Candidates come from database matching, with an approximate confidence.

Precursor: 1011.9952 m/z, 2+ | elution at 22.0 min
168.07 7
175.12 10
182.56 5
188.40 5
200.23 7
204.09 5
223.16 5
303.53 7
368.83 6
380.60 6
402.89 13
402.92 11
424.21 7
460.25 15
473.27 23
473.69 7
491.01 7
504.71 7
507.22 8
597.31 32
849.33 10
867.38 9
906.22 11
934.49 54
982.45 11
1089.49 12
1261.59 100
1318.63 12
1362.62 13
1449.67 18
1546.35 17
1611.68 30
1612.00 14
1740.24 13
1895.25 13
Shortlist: {"KKTDTSTPDDSHLHVGER": "good, 90%"}
Error: -0.4 ppm | Share of listed intensity explained: 50% | From protein: SmIrV1 protein (Q04702) | Taxon: Schistosoma mansoni | Measured neutral mass: 2021.976 Da | Order not shown by the fragments: K1-D4, P8-D10, S11-L13, V15-E17
Peak assignments:
168.07 7 ?
175.12 10 y1
182.56 5 ?
188.40 5 ?
200.23 7 ?
204.09 5 ?
223.16 5 ?
303.53 7 ?
368.83 6 ?
380.60 6 ?
402.89 13 ?
402.92 11 ?
424.21 7 ?
460.25 15 y4
473.27 23 b4
473.69 7 ?
491.01 7 ?
504.71 7 ?
507.22 8 ?
597.31 32 y5
849.33 10 ?
867.38 9 ?
906.22 11 ?
934.49 54 y8
982.45 11 ?
1089.49 12 ?
1261.59 100 y11
1318.63 12 ?
1362.62 13 y12
1449.67 18 y13
1546.35 17 ?
1611.68 30 ?
1612.00 14 ?
1740.24 13 ?
1895.25 13 ?

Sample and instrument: The analysed material came from Schistosoma mansoni. The protein sample was treated with trypsin for digestion.